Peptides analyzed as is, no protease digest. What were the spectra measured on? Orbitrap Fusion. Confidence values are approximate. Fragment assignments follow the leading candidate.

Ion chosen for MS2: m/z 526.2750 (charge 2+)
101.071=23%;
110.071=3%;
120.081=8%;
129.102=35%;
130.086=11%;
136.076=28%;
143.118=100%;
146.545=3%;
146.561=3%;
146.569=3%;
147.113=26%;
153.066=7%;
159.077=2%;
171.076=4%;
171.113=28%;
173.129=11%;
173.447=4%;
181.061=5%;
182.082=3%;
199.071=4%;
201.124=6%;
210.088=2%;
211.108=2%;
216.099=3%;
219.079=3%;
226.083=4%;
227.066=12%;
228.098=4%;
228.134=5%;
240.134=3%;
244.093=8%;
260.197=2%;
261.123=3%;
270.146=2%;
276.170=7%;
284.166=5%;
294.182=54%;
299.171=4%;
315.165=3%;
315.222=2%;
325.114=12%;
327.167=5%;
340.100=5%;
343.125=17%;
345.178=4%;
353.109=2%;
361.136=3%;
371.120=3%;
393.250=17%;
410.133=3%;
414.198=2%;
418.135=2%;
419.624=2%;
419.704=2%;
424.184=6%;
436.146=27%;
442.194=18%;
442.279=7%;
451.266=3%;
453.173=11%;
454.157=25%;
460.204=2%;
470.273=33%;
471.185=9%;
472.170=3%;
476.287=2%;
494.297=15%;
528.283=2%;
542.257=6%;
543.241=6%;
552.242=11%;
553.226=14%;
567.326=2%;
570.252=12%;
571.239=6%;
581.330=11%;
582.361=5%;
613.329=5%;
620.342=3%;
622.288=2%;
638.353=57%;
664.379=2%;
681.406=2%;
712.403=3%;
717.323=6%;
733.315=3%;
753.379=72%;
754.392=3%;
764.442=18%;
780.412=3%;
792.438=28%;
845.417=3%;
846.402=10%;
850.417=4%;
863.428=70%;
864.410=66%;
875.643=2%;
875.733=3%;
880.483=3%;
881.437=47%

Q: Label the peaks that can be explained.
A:
mz,ion
147.113,y1
294.182,y2
393.250,y3
494.297,y4
581.330,y5
638.353,y6
753.379,y7
881.437,y8
171.113,b2
299.171,b3
414.198,b4
129.102,y1-H2O
130.086,y1-NH3
276.170,y2-H2O
476.287,y4-H2O
620.342,y6-H2O
863.428,y8-H2O
864.410,y8-NH3
143.118,a2
173.129,int(TV-CO)
201.124,int(TV)
216.099,int(QD-CO)
228.134,int(VQ)
244.093,int(QD)
345.178,int(GSTV)
361.136,int(DGST)
101.071,imm Q
120.081,imm F

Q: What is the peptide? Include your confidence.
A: AVQDGSTVFK - almost certain

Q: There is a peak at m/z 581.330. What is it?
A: The peak at m/z 581.330 is the ion y5, which here means the last 5 residues (STVFK), charge 1+.

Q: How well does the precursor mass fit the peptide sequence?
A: The calculated m/z is 526.2746, so the error is +0.8 ppm.